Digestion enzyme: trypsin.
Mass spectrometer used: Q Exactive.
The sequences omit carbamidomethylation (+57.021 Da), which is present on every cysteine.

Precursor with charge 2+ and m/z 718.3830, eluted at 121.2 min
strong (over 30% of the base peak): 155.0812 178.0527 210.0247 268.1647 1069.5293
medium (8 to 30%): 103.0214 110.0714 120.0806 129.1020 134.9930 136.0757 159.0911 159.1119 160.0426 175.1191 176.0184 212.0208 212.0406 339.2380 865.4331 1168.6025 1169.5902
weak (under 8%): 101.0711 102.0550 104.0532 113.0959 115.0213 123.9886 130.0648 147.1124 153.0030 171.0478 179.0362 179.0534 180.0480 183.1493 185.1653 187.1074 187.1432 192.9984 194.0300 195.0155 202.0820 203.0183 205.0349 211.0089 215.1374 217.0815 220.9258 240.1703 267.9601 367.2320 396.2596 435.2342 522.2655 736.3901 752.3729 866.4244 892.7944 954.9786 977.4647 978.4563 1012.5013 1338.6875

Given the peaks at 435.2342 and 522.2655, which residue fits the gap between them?
Measured gap 87.0313 versus residue mass 87.0320: a match to serine (S).

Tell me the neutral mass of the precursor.
Neutral mass = 2 × (m/z − 1.00728) = 1434.751 Da.

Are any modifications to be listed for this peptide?
None.

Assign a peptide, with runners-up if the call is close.
1) PGIVGFETLSPYR: 99%

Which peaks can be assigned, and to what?
102.0550 imm E | 120.0806 imm F | 136.0757 imm Y | 155.0812 b2 | 175.1191 y1 | 240.1703 a3 | 268.1647 b3 | 339.2380 a4 | 367.2320 b4 | 435.2342 y3 | 522.2655 y4 | 736.3901 y6 | 865.4331 y7 | 1012.5013 y8 | 1069.5293 y9 | 1168.6025 y10 | 1338.6875 y12

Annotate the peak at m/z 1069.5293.
Ion y9 is the peak at m/z 1069.5293: the last 9 residues (GFETLSPYR), charge 1+.